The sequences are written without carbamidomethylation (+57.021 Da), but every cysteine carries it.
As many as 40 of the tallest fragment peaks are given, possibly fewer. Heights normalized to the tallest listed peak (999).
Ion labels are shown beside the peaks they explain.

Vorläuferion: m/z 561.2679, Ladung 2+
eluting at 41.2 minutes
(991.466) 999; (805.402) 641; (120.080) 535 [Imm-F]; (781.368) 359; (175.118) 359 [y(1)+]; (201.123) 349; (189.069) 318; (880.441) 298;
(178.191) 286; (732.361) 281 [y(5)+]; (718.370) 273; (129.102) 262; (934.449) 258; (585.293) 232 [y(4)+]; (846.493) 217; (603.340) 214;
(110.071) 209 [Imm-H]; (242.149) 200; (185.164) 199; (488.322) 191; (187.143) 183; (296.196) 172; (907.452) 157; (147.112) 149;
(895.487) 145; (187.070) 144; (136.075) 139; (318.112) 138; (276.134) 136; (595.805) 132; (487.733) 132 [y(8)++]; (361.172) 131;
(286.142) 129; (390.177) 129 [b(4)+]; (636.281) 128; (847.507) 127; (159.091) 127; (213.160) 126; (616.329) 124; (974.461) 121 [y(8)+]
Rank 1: FGNAFHLCR
P(correct): 98%
Modified residues: only the fixed ones; Molecular formula: C50H72N16O12S; Theoretical neutral mass: 1120.5236 Da; Precursor mass error: -2.1 ppm; Matched intensity: 21%; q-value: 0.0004; Precursor neutral mass: 1120.521 Da; Residues the ladder does not order: G2-A4, H6-C8
Probably mixed in: MGESDDSILR, charge 2, m/z 561.76; its peaks: b(2)+ 189.069, b(3)+ 318.112, y(4)+ 488.322, y(6)+ 718.370, y(7)+ 805.402, y(8)+ 934.449, y(9)+ 991.466

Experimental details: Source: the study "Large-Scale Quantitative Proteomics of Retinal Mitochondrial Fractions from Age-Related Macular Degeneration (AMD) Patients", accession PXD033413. organism=Homo sapiens. Cleavage enzyme: trypsin. The experiment used Orbitrap Fusion Lumos as its mass spectrometer.